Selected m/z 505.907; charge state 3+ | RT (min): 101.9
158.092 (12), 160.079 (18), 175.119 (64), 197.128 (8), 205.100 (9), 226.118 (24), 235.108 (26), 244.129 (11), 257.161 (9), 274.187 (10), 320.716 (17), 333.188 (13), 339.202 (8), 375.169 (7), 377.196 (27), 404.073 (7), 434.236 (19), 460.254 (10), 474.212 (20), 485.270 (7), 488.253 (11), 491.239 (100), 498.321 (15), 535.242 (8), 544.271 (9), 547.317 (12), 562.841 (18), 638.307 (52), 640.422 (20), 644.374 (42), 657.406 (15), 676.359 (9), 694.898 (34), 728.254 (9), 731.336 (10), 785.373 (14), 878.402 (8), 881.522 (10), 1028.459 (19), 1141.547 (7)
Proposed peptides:
#1 MDKIGADFFNCVR: 0.99
Formula: C66H102N18O19S2
Monoisotopic mass: 1514.7010 Da
Explained intensity: 51%
Bond coverage: 8 of 12
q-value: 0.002
Source protein: Elongation factor G (fusA, Q5LMR4)
Location: 148-160
Taxon: Ruegeria pomeroyi
What each peak is: 491.239 is y4 | 175.119 is y1 | 638.307 is y5 | 377.196 is y3 | 474.212 is y4-NH3 | 1028.459 is y9 | 785.373 is y6 | 158.092 is y1-NH3 | 244.129 is DK internal | 488.253 is b4 | 731.336 is b7 | 274.187 is y2 | 257.161 is y2-NH3 | 878.402 is b8 | 375.169 is b3 | 1141.547 is y10

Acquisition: Species in the dataset: Alteromonas macleodii and Ruegeria pomeroyi DSS-3. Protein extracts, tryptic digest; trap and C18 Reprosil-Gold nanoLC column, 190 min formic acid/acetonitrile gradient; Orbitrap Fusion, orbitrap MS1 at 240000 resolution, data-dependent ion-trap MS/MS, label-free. Protease used: trypsin. The spectra were recorded on Orbitrap Fusion.